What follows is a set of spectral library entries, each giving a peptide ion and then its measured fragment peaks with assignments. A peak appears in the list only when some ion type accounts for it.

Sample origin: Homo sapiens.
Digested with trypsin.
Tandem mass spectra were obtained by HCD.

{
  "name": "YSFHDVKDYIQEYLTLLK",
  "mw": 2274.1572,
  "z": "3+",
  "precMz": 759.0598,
  "peaks": [[101.071, 0.22, "immonium Q"], [110.072, 0.54, "immonium H"], [120.081, 0.76, "immonium F"], [129.102, 0.47, "y1-H2O"], [130.086, 0.26, "y1-NH3"], [136.076, 1.00, "immonium Y"], [147.113, 0.63, "y1"], [251.101, 0.25, "b2"], [260.196, 0.35, "y2"], [474.331, 0.29, "y4"], [578.260, 0.28, "b9^2"], [587.412, 0.22, "y5"], [634.799, 0.25, "b10^2"], [650.256, 0.20, "b5"], [675.696, 0.28, "y16^3"], [749.323, 0.33, "b6"], [750.472, 0.48, "y6"], [753.050, 0.29, "prec-H2O^3"], [870.965, 0.23, "y14^2"], [879.520, 0.58, "y7"], [939.514, 0.28, "y15^2"], [990.542, 0.25, "y8-NH3"], [1007.580, 0.87, "y8"], [1268.582, 0.21, "b10"]]
}
Confidence: almost certain, 99%

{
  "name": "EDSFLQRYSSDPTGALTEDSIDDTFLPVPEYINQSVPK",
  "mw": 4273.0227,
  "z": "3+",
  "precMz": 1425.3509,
  "peaks": [[227.103, 0.07, "int PE"], [244.166, 0.22, "y2"], [314.098, 0.05, "b3-H2O"], [332.108, 0.05, "b3"], [390.166, 0.09, "int PEY"], [503.249, 0.06, "int PEYI"], [587.809, 0.14, "y10^2"], [672.368, 0.11, "y6"], [699.372, 0.04, "int PVPEYI"], [745.351, 0.09, "int PEYINQ"], [876.420, 0.09, "b7"], [948.516, 0.09, "y8"], [1011.488, 0.05, "a8"], [1039.486, 0.09, "b8"], [1126.517, 0.08, "b9"], [1174.612, 0.71, "y10"], [1213.550, 0.08, "b10"], [1310.565, 0.09, "b11-H2O"], [1328.577, 0.56, "b11"], [1370.734, 1.00, "y12"], [1483.822, 0.19, "y13"], [1526.680, 0.07, "b13"], [1630.892, 0.08, "y14"], [1654.737, 0.13, "b15"], [1767.822, 0.14, "b16"], [1868.866, 0.05, "b17"], [1869.874, 0.06, "b17 iso1"], [1961.995, 0.05, "y17"], [1997.922, 0.04, "b18"]]
}
Confidence: almost certain, 99%